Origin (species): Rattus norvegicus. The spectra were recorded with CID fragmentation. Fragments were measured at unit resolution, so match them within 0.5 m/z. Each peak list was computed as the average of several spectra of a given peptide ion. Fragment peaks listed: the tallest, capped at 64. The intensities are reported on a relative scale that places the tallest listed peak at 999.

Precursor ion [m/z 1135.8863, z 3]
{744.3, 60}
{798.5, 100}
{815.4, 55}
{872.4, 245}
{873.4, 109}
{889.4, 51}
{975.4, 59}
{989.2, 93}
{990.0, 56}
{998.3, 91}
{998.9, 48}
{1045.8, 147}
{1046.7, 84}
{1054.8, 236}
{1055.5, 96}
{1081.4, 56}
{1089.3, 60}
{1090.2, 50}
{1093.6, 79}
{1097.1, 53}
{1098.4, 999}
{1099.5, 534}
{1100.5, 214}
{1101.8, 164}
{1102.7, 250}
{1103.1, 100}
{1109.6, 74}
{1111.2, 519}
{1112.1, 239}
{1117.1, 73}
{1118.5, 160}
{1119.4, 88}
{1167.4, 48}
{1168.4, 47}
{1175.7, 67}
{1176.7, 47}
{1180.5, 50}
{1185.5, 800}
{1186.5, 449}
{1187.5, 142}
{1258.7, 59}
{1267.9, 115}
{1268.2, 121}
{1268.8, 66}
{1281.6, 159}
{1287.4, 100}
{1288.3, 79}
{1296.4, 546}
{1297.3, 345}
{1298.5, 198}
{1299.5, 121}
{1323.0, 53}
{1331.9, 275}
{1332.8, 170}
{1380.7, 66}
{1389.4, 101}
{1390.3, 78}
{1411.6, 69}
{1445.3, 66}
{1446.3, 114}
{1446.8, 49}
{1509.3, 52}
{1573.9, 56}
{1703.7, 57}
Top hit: LSAEDLDAPGSPNSHIVYQLLSPEPEQGAENK (confidence 90%)
PTMs: none
Molecular formula: C147H229N39O54
Theoretical neutral mass: 3404.6372 Da
Cleavages seen: 10 of 31
Residues the ladder does not order: L1-L6, P9-S11, P12-V17, Y18-Q19, P23-E24, P25-K32
Peak annotations:
1098.4 → y10
1185.5 → y11
1296.4 → y24^2
1099.5 → y10 M+1
1111.2 → b21^2
1186.5 → y11 M+1
1331.9 → y25^2
872.4 → y8
1054.8 → b20^2
1281.6 → y12-17
1045.8 → y29^3 or b20-18^2
1267.9 → b24^2
873.4 → y8 M+1
1389.4 → y26^2
989.2 → b19-18^2
998.3 → b19^2
1411.6 → y13
1175.7 → y21^2
744.3 → b7
1258.7 → b24-18^2
1703.7 → b17
1081.4 → y10-17
815.4 → b8